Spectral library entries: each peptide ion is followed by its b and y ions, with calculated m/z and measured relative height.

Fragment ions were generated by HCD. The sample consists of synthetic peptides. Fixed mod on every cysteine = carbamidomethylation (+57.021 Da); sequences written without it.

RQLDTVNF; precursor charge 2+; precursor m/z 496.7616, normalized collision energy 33
- 166.086 ... 34 "y1"
- 257.143 ... 1 "b4^2+"
- 280.129 ... 23 "y2"
- 285.167 ... 5 "b2"
- 307.666 ... 5 "b5^2+"
- 398.251 ... 8 "b3"
- 513.278 ... 55 "b4"
- 614.326 ... 100 "b5"
- 713.394 ... 51 "b6"
- 827.437 ... 34 "b7"

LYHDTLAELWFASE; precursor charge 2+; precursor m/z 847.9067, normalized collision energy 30
- 148.060 ... 32 "y1"
- 235.092 ... 84 "y2"
- 306.130 ... 13 "y3"
- 414.214 ... 9 "b3"
- 453.198 ... 15 "y4"
- 472.230 ... 8 "b8^2+"
- 528.772 ... 11 "b9^2+"
- 529.241 ... 5 "b4"
- 621.811 ... 12 "b10^2+"
- 630.288 ... 13 "b5"
- 639.277 ... 4 "y5"
- 695.346 ... 6 "b11^2+"
- 743.372 ... 19 "b6"
- 814.409 ... 16 "b7"
- 943.452 ... 67 "b8"
- 1056.536 ... 100 "b9"
- 1242.615 ... 30 "b10"
- 1389.684 ... 11 "b11"
- 1460.721 ... 7 "b12"

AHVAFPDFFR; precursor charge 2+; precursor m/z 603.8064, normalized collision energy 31
- 175.119 ... 5 "y1"
- 209.103 ... 100 "b2"
- 308.172 ... 41 "b3"
- 322.187 ... 1 "y2"
- 379.209 ... 13 "b4"
- 469.256 ... 19 "y3"
- 526.277 ... 5 "b5"
- 568.288 ... 10 "y9^2+"
- 584.283 ... 2 "y4"
- 681.336 ... 27 "y5"
- 828.404 ... 22 "y6"
- 899.441 ... 72 "y7"
- 998.509 ... 71 "y8"

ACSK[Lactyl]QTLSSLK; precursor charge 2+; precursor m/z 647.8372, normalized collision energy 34
- 147.113 ... 30 "y1"
- 260.197 ... 14 "y2"
- 347.229 ... 28 "y3"
- 434.261 ... 47 "y4"
- 547.345 ... 17 "y5"
- 648.393 ... 18 "y6"
- 776.451 ... 47 "y7"
- 976.567 ... 38 "y8"
- 1063.599 ... 100 "y9"

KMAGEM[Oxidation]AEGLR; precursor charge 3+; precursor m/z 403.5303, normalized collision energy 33
- 175.119 ... 42 "y1"
- 259.126 ... 2 "b5^2+"
- 260.143 ... 6 "b2"
- 288.203 ... 6 "y2"
- 331.180 ... 10 "b3"
- 332.643 ... 4 "b6^2+"
- 345.224 ... 100 "y3"
- 346.673 ... 1 "y6^2+"
- 388.201 ... 10 "b4"
- 474.267 ... 64 "y4"
- 517.244 ... 57 "b5"
- 545.304 ... 70 "y5"
- 664.279 ... 10 "b6"
- 692.340 ... 2 "y6"
- 735.316 ... 4 "b7"

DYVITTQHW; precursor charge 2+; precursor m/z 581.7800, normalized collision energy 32
- 205.097 ... 14 "y1"
- 279.098 ... 100 "b2"
- 342.156 ... 52 "y2"
- 378.166 ... 32 "b3"
- 470.215 ... 6 "y3"
- 491.250 ... 2 "b4"
- 571.262 ... 15 "y4"
- 592.298 ... 1 "b5"
- 672.310 ... 56 "y5"
- 785.394 ... 56 "y6"
- 884.462 ... 24 "y7"

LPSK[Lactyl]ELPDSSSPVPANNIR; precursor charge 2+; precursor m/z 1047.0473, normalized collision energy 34
- 175.119 ... 20 "y1"
- 211.144 ... 8 "b2"
- 288.203 ... 5 "y2"
- 298.176 ... 5 "b3"
- 498.292 ... 9 "b4"
- 627.335 ... 33 "b5"
- 684.379 ... 34 "y6"
- 740.419 ... 11 "b6"
- 880.500 ... 15 "y8"
- 967.532 ... 7 "y9"
- 1054.564 ... 4 "y10"
- 1141.596 ... 28 "y11"
- 1256.623 ... 6 "y12"
- 1353.676 ... 100 "y13"
- 1466.760 ... 15 "y14"
- 1595.802 ... 11 "y15"

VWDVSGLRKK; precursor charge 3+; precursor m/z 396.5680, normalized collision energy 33
- 147.113 ... 8 "y1"
- 275.208 ... 3 "y2"
- 286.155 ... 5 "b2"
- 301.211 ... 2 "y5^2+"
- 344.727 ... 20 "y6^2+"
- 394.261 ... 13 "y7^2+"
- 401.182 ... 4 "b3"
- 431.309 ... 3 "y3"
- 451.775 ... 25 "y8^2+"
- 544.393 ... 4 "y4"
- 544.814 ... 14 "y9^2+"
- 601.414 ... 26 "y5"
- 688.446 ... 100 "y6"
- 787.515 ... 28 "y7"
- 902.542 ... 26 "y8"

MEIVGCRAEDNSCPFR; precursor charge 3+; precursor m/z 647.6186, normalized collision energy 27
- 175.119 ... 3 "y1"
- 261.090 ... 53 "b2"
- 374.174 ... 16 "b3"
- 419.240 ... 5 "y3"
- 473.243 ... 2 "b4"
- 579.271 ... 2 "y4"
- 626.280 ... 3 "y10^2+"
- 666.303 ... 2 "y5"
- 706.296 ... 7 "y11^2+"
- 734.806 ... 87 "y12^2+"
- 780.346 ... 9 "y6"
- 784.341 ... 98 "y13^2+"
- 840.883 ... 100 "y14^2+"
- 895.373 ... 2 "y7"
- 905.404 ... 35 "y15^2+"
- 1095.452 ... 1 "y9"

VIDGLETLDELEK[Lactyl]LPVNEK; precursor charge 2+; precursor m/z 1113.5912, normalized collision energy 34
- 147.113 ... 5 "y1"
- 213.160 ... 7 "b2"
- 276.155 ... 6 "y2"
- 328.187 ... 3 "b3"
- 385.208 ... 15 "b4"
- 390.198 ... 26 "y3"
- 489.267 ... 5 "y4"
- 498.292 ... 4 "b5"
- 586.320 ... 100 "y5"
- 627.335 ... 2 "b6"
- 699.404 ... 15 "y6"
- 728.383 ... 2 "b7"
- 899.520 ... 8 "y7"
- 1028.562 ... 7 "y8"
- 1141.646 ... 4 "y9"
- 1270.689 ... 2 "y10"
- 1385.716 ... 7 "y11"
- 1498.800 ... 5 "y12"
- 1599.848 ... 4 "y13"

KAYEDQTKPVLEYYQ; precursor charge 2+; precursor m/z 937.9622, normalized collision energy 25
- 147.076 ... 50 "y1"
- 310.140 ... 90 "y2"
- 473.203 ... 30 "y3"
- 492.245 ... 10 "b4"
- 607.272 ... 30 "b5"
- 701.864 ... 20 "b12^2+"
- 715.330 ... 10 "y5"
- 735.331 ... 10 "b6"
- 783.396 ... 70 "b13^2+"
- 836.378 ... 30 "b7"
- 864.928 ... 100 "b14^2+"
- 911.451 ... 50 "y7"
- 964.473 ... 70 "b8"
- 1160.595 ... 20 "b10"
- 1273.679 ... 10 "b11"
- 1402.721 ... 10 "b12"